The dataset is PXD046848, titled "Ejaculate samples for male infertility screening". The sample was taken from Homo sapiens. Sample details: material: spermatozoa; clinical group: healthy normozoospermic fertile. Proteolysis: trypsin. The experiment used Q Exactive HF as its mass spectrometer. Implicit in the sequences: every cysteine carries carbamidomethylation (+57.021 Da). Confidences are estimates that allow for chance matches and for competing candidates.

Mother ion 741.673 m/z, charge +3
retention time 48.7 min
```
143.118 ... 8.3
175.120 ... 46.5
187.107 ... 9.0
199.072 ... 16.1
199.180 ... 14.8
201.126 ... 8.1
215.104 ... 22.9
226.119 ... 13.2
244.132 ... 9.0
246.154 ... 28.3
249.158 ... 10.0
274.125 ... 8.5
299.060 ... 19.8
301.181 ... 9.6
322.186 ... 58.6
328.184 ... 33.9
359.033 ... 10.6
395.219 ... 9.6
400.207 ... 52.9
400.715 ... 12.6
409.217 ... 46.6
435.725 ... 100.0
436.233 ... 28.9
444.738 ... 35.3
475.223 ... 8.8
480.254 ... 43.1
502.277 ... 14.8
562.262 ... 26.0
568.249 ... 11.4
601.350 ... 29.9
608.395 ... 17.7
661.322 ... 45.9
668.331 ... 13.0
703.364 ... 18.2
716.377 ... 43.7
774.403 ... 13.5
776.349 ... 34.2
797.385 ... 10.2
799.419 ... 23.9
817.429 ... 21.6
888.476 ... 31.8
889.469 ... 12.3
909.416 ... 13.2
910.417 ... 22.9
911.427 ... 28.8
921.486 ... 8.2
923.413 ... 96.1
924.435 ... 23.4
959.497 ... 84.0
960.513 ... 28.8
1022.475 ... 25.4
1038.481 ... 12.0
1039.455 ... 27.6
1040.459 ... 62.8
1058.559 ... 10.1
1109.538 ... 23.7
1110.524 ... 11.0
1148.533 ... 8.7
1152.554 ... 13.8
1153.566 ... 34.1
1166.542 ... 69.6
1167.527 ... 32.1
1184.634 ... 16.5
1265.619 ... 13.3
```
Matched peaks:
175.12	y1
246.15	y2
703.36	y7
774.40	y8
921.49	y9
274.13	b2
924.44	b8
Top hit: ICALDDHVCM(ox)AFAGLTADAR - high
Modifications: oxidation on M10; Molecular formula: C92H147N27O31S3; Share of listed intensity explained: 9%; Backbone bonds with an ion: 7 of 19; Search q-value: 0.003; Source protein: Isoform 3 of Proteasome subunit alpha-type 8 (PSMA8, Q8TAA3-5); Observed mass: 2221.997 Da; Order not fixed by the main ion series: I1-C2, A3-V8, C9-A11, G14-D18